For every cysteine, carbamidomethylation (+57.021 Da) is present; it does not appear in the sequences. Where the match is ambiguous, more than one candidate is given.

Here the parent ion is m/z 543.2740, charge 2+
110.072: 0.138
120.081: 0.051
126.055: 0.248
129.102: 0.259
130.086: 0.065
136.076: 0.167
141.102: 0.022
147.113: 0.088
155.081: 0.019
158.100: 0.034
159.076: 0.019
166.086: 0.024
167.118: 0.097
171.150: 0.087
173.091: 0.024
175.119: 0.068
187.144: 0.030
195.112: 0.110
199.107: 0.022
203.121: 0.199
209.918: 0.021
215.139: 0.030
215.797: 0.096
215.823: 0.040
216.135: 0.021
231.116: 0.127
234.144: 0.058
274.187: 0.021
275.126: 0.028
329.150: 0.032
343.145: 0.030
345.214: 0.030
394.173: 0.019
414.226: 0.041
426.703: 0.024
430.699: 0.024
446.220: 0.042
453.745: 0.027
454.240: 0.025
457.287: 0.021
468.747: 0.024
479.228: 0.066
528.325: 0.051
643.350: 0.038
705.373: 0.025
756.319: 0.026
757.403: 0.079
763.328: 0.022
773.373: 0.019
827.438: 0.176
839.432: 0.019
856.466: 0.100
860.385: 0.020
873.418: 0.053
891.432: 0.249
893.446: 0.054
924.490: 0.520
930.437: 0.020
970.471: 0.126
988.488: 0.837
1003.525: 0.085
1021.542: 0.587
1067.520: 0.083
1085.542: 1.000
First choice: PPPREQM(ox)SK
ID confidence: confident, 99%
Bonds covered: 5 of 8
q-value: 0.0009
Measured neutral mass: 1084.533 Da
Peptide ends: one end was not made by the enzyme
Matched peaks:
110.072: 0.138 "unknown"
120.081: 0.051 "unknown"
126.055: 0.248 "unknown"
129.102: 0.259 "y1-H2O"
130.086: 0.065 "y1-NH3"
136.076: 0.167 "unknown"
141.102: 0.022 "unknown"
147.113: 0.088 "y1"
155.081: 0.019 "unknown"
158.100: 0.034 "unknown"
159.076: 0.019 "unknown"
166.086: 0.024 "unknown"
167.118: 0.097 "a2"
171.150: 0.087 "unknown"
173.091: 0.024 "unknown"
175.119: 0.068 "unknown"
187.144: 0.030 "unknown"
195.112: 0.110 "b2"
199.107: 0.022 "unknown"
203.121: 0.199 "unknown"
209.918: 0.021 "unknown"
215.139: 0.030 "unknown"
215.797: 0.096 "unknown"
215.823: 0.040 "unknown"
216.135: 0.021 "y2-H2O"
231.116: 0.127 "unknown"
234.144: 0.058 "y2"
274.187: 0.021 "unknown"
275.126: 0.028 "unknown"
329.150: 0.032 "unknown"
343.145: 0.030 "unknown"
345.214: 0.030 "unknown"
394.173: 0.019 "unknown"
414.226: 0.041 "unknown"
426.703: 0.024 "b7++"
430.699: 0.024 "unknown"
446.220: 0.042 "y7++"
453.745: 0.027 "unknown"
454.240: 0.025 "unknown"
457.287: 0.021 "unknown"
468.747: 0.024 "unknown"
479.228: 0.066 "unknown"
528.325: 0.051 "unknown"
643.350: 0.038 "unknown"
705.373: 0.025 "b6"
756.319: 0.026 "unknown"
757.403: 0.079 "unknown"
763.328: 0.022 "unknown"
773.373: 0.019 "unknown"
827.438: 0.176 "y7-CH4SO"
839.432: 0.019 "unknown"
856.466: 0.100 "unknown"
860.385: 0.020 "unknown"
873.418: 0.053 "y7-H2O"
891.432: 0.249 "y7"
893.446: 0.054 "unknown"
924.490: 0.520 "y8-CH4SO"
930.437: 0.020 "unknown"
970.471: 0.126 "y8-H2O"
988.488: 0.837 "y8"
1003.525: 0.085 "unknown"
1021.542: 0.587 "unknown"
1067.520: 0.083 "unknown"
1085.542: 1.000 "p"

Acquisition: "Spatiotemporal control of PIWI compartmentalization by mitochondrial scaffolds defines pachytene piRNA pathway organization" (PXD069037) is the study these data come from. The sample was prepared from Mus musculus. Sample details: material: testis; genotype: wild type; time: adult; extract: immunoprecipitate. Digestion protease: trypsin. Mass spectrometer used: Q Exactive. Fragments with a clear isotope pattern were recalculated as singly charged ions.